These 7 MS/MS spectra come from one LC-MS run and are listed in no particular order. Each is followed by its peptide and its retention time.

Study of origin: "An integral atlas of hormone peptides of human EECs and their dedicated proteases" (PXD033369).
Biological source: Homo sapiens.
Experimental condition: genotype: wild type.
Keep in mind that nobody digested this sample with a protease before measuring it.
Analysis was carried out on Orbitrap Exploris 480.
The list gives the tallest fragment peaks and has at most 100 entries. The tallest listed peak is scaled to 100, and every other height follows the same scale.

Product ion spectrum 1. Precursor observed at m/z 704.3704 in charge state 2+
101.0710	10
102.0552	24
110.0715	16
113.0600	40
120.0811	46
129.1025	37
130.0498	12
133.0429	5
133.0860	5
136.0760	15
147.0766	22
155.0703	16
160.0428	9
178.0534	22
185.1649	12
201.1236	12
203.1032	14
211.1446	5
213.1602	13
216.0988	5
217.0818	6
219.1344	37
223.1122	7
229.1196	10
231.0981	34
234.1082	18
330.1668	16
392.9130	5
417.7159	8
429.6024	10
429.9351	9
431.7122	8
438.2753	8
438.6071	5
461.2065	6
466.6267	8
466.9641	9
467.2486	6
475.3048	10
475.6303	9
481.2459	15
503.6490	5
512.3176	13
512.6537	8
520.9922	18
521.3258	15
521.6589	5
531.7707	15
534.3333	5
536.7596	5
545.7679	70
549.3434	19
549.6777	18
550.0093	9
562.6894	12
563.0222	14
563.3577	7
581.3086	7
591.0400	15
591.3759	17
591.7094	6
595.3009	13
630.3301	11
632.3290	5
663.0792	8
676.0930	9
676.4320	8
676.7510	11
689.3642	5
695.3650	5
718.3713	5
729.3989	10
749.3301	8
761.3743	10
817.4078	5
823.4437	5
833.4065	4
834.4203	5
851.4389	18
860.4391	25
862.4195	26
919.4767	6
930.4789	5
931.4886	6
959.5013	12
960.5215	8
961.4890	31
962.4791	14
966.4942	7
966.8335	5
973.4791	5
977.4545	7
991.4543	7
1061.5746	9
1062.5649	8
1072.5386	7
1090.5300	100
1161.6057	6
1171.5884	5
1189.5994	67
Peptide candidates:
  TEVMKC[Carbamidomethyl]IVEVIS (prob. 0.90)
Annotated peaks:
ion	m/z
b9+	1090.53
b9++	545.77
b10+	1189.60
y2+	219.13
b2+	231.10
b8+	961.49
b7+	862.42
E immonium	102.06
b3+	330.17
b8++	481.25
a2+	203.10
b10++	595.30
y2-H2O+	201.12
b6+	749.33
b7++	431.71
a10+	1161.61
b4+	461.21
a7+	834.42
precursor-H2O++	695.37
C(cam) immonium	133.04
b10-H2O+	1171.59
b9-H2O++	536.76
Elution time: 77.2 minutes

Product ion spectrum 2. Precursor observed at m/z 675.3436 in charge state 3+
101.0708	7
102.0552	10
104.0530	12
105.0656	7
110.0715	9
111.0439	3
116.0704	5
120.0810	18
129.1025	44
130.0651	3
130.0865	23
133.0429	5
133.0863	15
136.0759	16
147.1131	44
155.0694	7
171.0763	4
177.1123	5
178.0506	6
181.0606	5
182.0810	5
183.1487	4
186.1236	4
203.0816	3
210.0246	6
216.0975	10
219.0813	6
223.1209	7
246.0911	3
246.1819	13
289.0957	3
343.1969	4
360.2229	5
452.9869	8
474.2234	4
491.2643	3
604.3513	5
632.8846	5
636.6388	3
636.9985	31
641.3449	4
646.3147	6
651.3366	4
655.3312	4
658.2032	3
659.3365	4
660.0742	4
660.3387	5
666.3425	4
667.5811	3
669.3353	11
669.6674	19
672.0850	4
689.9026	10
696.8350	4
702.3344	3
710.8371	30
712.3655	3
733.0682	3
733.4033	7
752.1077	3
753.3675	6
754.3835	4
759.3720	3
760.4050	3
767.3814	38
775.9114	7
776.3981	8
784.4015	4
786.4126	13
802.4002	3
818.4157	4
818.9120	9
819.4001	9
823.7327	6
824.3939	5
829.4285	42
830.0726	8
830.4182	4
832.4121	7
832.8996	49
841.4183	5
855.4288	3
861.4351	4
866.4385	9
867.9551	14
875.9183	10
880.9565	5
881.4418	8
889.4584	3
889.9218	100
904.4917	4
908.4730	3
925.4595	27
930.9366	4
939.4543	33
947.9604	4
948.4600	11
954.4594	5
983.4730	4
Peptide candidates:
  DMARQLREYQELMNVK (prob. 0.99)
Annotated peaks:
ion	m/z
b14++	889.92
b13++	832.90
y1-H2O+	129.10
y1+	147.11
b12++	767.38
b15++	939.45
y15+++	637.00
b11++	710.84
y1-NH3+	130.09
precursor-NH3+++	669.67
Y immonium	136.08
y2+	246.18
M immonium	104.05
precursor-H2O+++	669.34
E immonium	102.06
y6+	733.40
y12++	775.91
Q immonium	101.07
b10++	646.31
a2+	219.08
y5+	604.35
y3+	360.22
b13-NH3++	824.39
y14-NH3++	880.96
y10++	655.33
b15-NH3++	930.94
b8-NH3+	983.47
y3-NH3+	343.20
b11-NH3++	702.33
y4+	491.26
internal MN	246.09
Elution time: 69.8 minutes

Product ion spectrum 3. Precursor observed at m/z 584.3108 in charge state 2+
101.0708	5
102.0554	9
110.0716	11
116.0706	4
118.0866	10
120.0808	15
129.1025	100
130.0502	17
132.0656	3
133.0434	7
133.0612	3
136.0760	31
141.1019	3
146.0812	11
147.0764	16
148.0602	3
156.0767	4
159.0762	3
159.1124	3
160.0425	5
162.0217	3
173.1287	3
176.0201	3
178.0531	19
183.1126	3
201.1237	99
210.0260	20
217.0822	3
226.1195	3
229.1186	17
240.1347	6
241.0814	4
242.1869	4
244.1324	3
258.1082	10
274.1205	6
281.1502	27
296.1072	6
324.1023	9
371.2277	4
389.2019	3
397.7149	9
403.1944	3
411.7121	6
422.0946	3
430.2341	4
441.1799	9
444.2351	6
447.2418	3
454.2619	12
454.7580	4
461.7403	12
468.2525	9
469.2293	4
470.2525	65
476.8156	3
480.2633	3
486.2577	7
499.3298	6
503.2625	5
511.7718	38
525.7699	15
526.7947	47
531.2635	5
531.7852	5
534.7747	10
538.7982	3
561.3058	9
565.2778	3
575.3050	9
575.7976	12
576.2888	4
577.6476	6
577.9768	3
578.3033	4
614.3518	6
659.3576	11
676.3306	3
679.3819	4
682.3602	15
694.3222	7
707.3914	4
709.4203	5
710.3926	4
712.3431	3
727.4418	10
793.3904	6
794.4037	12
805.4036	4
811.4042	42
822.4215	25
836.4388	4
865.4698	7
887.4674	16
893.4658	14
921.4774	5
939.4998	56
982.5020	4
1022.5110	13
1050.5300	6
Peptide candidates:
  DIKEKLC[Carbamidomethyl]YV (prob. 0.99)
Annotated peaks:
ion	m/z
a2+	201.12
y7++	470.25
y7+	939.50
y8++	526.79
y6+	811.40
Y immonium	136.08
y2+	281.15
b2+	229.12
b7+	887.47
b8++	525.77
y5+	682.36
y7-NH3++	461.74
precursor-NH3++	575.80
y1+	118.09
b6+	727.44
E immonium	102.06
y3+	441.18
precursor-H2O++	575.31
internal C[Carbamidomethyl]Y	324.10
b4+	486.26
C(cam) immonium	133.04
internal C[Carbamidomethyl]Y-CO	296.11
internal LC[Carbamidomethyl]	274.12
b7++	444.24
b5+	614.35
y6-H2O+	793.39
b8+	1050.53
b6-H2O+	709.42
internal EKLC[Carbamidomethyl]	531.26
internal IK	242.19
internal IKE	371.23
b4-NH3+	469.23
internal KLC[Carbamidomethyl]Y	565.28
Elution time: 42.1 minutes

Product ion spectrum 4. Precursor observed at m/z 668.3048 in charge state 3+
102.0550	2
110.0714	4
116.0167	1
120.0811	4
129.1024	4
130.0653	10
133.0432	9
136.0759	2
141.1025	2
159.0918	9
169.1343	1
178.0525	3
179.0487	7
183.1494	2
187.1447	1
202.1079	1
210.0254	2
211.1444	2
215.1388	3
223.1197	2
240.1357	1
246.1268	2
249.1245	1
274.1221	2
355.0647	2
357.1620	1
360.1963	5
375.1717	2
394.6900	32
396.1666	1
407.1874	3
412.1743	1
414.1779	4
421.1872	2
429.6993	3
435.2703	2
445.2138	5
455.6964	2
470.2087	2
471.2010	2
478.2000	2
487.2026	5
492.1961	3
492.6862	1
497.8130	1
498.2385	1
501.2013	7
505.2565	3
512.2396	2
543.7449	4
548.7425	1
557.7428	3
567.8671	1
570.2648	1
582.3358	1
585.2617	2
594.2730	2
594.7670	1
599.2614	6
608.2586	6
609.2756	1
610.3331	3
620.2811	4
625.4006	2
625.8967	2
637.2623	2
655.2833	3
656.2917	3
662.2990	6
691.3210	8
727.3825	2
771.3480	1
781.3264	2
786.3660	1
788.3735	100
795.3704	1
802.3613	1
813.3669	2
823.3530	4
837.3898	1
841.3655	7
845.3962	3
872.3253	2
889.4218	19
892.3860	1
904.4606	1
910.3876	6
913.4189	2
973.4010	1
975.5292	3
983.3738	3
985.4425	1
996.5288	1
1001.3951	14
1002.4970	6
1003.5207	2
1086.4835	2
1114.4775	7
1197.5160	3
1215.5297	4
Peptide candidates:
  EFHGPSWC[Carbamidomethyl]LTPADRGLC[Carbamidomethyl] (prob. 0.99)
Annotated peaks:
ion	m/z
y7+	788.37
y7++	394.69
y8+	889.42
b8+	1001.40
C(cam) immonium	133.04
W immonium	159.09
y6+	691.32
b9+	1114.48
y1+	179.05
b8++	501.20
b7+	841.37
b10-H2O++	599.26
y9+	1002.50
precursor-H2O+++	662.30
y8++	445.21
H immonium	110.07
b10+	1215.53
b7-H2O+	823.35
y5+	620.28
b3+	414.18
F immonium	120.08
b10-H2O+	1197.52
b9++	557.74
b8-H2O++	492.20
internal PADRGL	610.33
y4+	505.26
internal LT	215.14
b6+	655.28
a1+	102.06
b4+	471.20
a7+	813.37
y2-H2O+	274.12
a9+	1086.48
b7++	421.19
internal C[Carbamidomethyl]LT	375.17
y14-H2O++	786.37
y7-NH3+	771.35
b9-H2O++	548.74
a8+	973.40
internal LT-CO	187.14
y14++	795.37
a2+	249.12
b3-H2O+	396.17
internal C[Carbamidomethyl]LT-H2O	357.16
Elution time: 64.4 minutes

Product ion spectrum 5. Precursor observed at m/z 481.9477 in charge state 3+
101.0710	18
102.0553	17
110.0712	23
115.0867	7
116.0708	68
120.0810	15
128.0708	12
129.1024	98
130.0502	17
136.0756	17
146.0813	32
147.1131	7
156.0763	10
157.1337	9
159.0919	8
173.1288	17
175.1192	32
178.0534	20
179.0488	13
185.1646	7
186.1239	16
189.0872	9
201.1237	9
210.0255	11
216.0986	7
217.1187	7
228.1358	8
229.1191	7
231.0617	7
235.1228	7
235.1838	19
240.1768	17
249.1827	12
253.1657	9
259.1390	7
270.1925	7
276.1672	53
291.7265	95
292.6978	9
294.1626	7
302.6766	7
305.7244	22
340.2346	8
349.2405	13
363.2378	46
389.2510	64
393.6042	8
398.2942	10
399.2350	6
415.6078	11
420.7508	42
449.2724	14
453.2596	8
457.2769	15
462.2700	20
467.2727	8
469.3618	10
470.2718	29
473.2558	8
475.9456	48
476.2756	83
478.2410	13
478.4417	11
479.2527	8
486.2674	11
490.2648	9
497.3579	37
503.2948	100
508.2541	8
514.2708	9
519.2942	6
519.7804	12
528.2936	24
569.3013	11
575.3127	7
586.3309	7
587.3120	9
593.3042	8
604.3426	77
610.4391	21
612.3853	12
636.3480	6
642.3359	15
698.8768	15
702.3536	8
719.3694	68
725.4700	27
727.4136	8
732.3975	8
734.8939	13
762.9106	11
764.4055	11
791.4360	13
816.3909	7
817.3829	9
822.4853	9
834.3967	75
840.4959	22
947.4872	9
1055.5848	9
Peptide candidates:
  LRKVIDDTNITR (prob. 0.99)
Annotated peaks:
ion	m/z
y4+	503.29
precursor-NH3+++	476.28
y5+	604.34
y7+	834.40
y6+	719.37
y3+	389.25
y2+	276.17
precursor-H2O+++	475.95
b6++	363.24
b7++	420.75
b4+	497.36
y1+	175.12
b6+	725.47
b9++	528.29
b7+	840.50
b5++	305.72
b5+	610.44
b8-H2O++	462.27
b4-H2O++	240.18
y3-H2O++	186.12
b4++	249.18
b9-NH3++	519.78
y4-NH3+	486.27
a4+	469.36
b9+	1055.58
b2-NH3+	253.17
y5-NH3+	587.31
y8+	947.49
internal ID-CO	201.12
b7-H2O+	822.49
internal NI	228.14
y7-H2O+	816.39
b2+	270.19
y2-NH3+	259.14
y5-NH3++	294.16
internal TN	216.10
internal ID	229.12
internal DD	231.06
y5++	302.68
y5-H2O+	586.33
b9-H2O++	519.29
Elution time: 24.3 minutes

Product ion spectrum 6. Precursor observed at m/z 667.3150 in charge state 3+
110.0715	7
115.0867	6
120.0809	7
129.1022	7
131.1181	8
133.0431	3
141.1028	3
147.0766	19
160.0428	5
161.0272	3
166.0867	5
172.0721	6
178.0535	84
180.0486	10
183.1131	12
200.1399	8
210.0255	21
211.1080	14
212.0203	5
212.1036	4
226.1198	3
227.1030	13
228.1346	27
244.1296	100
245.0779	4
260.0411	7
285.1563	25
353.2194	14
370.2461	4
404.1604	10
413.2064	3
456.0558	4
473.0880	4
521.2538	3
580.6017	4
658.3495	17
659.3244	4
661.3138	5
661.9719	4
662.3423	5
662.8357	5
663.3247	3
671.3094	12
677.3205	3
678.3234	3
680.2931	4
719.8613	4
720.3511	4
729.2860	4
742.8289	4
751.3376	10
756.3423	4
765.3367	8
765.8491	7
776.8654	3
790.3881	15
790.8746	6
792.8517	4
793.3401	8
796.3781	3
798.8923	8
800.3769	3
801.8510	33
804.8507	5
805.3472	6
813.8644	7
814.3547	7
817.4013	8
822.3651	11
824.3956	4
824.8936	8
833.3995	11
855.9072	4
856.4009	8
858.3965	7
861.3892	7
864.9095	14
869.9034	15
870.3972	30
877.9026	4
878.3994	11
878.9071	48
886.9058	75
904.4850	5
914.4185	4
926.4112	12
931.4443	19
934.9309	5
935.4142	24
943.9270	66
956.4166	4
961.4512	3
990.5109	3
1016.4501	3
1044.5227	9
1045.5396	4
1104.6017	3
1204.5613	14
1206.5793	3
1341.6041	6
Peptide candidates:
  INGITC[Carbamidomethyl]HC[Carbamidomethyl]INGRLSC[Carbamidomethyl]PQ (prob. 0.99)
Annotated peaks:
ion	m/z
y2+	244.13
y15++	886.91
y16++	943.93
b15++	878.91
y13++	801.85
b15-NH3++	870.40
b2+	228.13
b3+	285.16
y16-NH3++	935.41
y8+	931.44
y1+	147.08
b15-H2O++	869.90
y10+	1204.56
b2-NH3+	211.11
y2-NH3+	227.10
y11++	671.31
y15-NH3++	878.40
y3+	404.16
y9+	1044.52
y13-NH3++	793.34
a2+	200.14
y7+	817.40
b14++	798.89
y14++	858.40
H immonium	110.07
internal NG	172.07
precursor-H2O+++	661.31
y15-H2O++	877.90
b6+	659.32
y13-H2O++	792.85
y8-NH3+	914.42
b8+	956.42
C(cam) immonium	133.04
b7+	796.38
y2-H2O+	226.12
y7-NH3+	800.38
Elution time: 35.5 minutes

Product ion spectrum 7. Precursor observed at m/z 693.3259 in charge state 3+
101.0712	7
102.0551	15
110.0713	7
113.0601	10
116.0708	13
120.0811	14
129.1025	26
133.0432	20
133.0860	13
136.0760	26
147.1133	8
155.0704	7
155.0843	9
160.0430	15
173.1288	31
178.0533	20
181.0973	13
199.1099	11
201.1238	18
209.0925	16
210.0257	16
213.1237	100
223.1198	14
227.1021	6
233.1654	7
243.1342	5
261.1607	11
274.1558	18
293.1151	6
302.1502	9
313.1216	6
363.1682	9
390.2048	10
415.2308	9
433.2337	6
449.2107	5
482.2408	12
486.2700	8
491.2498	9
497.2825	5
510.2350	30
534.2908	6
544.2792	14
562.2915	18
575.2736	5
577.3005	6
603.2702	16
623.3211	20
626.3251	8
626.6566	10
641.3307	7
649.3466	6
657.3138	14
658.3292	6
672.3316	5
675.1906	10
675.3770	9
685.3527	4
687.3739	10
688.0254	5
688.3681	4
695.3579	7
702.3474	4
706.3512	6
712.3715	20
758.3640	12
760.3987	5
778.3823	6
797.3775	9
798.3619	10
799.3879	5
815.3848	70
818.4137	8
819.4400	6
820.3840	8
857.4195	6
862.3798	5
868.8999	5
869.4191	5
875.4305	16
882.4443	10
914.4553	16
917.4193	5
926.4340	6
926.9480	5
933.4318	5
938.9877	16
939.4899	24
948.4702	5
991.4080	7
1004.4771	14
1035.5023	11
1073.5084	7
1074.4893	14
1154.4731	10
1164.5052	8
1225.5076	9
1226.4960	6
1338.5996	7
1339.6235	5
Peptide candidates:
  EPPGFLAYEC[Carbamidomethyl]VGTC[Carbamidomethyl]RQPP (prob. 0.99)
Annotated peaks:
ion	m/z
y2+	213.12
y7+	815.38
b5-H2O+	510.24
Y immonium	136.08
b7+	712.37
C(cam) immonium	133.04
b6-H2O+	623.32
y8+	914.46
b2-H2O+	209.09
b8+	875.43
a1+	102.06
y5+	657.31
y9+	1074.49
b9+	1004.48
F immonium	120.08
y1+	116.07
y6+	758.36
internal FL	261.16
a2+	199.11
y7-NH3+	798.36
b4-H2O+	363.17
y7-H2O+	797.38
internal PGF	302.15
b10+	1164.51
internal PGFLA	486.27
b6+	641.33
internal FL-CO	233.17
Q immonium	101.07
y16++	926.43
b8-H2O+	857.42
internal YE	293.12
b2+	227.10
y4+	497.28
y16-H2O++	917.42
y15-H2O++	868.90
b16++	933.43
y8-NH3++	449.21
Elution time: 65.4 minutes